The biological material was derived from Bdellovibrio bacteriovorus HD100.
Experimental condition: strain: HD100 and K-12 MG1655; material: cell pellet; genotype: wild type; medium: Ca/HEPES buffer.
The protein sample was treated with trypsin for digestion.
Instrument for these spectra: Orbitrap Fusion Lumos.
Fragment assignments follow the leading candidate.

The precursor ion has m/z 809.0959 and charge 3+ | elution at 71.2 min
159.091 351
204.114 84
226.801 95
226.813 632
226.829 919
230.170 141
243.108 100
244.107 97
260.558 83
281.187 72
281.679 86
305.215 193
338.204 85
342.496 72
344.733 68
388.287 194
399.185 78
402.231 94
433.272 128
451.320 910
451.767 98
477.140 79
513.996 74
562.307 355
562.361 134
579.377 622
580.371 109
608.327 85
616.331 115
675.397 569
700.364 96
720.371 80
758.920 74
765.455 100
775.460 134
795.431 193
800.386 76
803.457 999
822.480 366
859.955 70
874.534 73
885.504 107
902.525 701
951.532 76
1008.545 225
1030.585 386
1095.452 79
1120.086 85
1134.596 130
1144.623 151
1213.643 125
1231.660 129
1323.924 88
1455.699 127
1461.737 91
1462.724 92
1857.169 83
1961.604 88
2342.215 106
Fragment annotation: 451.320 y1 | 579.377 y2 | 765.455 y3 | 822.480 y4 | 951.532 y5 | 1008.545 y6 | 433.272 b1 | 562.307 b2 | 675.397 b3 | 803.457 b4 | 902.525 b5 | 1030.585 b6 | 1144.623 b7 | 1231.660 b8 | 281.679 y2-NH3 2+ | 885.504 b5-NH3 | 1213.643 b8-H2O | 775.460 a4 | 874.534 a5 | 243.108 internal QN | 244.107 internal WG | 159.091 immonium W | 305.215 tag ion
Potential peptides:
1. [TMTpro]-QELQVQNSWGEGWQK[TMTpro], 99%
Modifications: a TMTpro tag on the N-terminus and a TMTpro tag on K15 | Matched intensity: 59% | Bond coverage: 14 of 14 | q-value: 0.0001 | Protein: Peptidase C1A papain C-terminal domain-containing protein (Bd0084, Q6MRJ5) | Protein positions: 329-343 | Neutral mass: 2424.266 Da